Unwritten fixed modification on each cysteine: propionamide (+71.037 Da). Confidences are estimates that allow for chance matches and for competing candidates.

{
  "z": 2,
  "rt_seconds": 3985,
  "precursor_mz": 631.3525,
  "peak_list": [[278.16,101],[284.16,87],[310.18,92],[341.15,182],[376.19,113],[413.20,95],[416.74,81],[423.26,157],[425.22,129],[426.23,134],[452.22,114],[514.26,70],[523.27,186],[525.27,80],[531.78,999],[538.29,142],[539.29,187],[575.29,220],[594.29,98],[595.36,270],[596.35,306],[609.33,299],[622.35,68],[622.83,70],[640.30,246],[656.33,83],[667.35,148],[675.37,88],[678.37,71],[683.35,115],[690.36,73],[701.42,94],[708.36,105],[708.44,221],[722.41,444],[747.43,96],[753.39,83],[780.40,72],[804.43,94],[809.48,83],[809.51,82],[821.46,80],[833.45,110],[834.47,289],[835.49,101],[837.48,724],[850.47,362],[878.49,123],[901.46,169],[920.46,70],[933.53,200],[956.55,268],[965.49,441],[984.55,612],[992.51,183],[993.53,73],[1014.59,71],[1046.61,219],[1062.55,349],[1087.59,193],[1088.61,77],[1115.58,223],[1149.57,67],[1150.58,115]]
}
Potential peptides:
#1 LRPLDIEFMK, 50%
#2 LRPLDLEFMK, 50%
The I/L forms fit the peaks equally well.
Marked peaks (top candidate):
y2+ 278.16
y3+ 425.22
y5+ 667.35
y8+ 992.51
b5+ 595.36
b6+ 708.44
b7+ 837.48
b8+ 984.55
b9+ 1115.58
a7+ 809.48
a8+ 956.55
prec-H2O++ 622.35

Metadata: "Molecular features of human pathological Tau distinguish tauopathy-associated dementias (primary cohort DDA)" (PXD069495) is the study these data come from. Organism(s): Homo sapiens. The sample: material: cerebral cortex; clinical group: Alzheimer disease; extract: sarkosyl-insoluble fraction. The enzyme used for digestion was trypsin. Measurements were performed with timsTOF Pro as the instrument.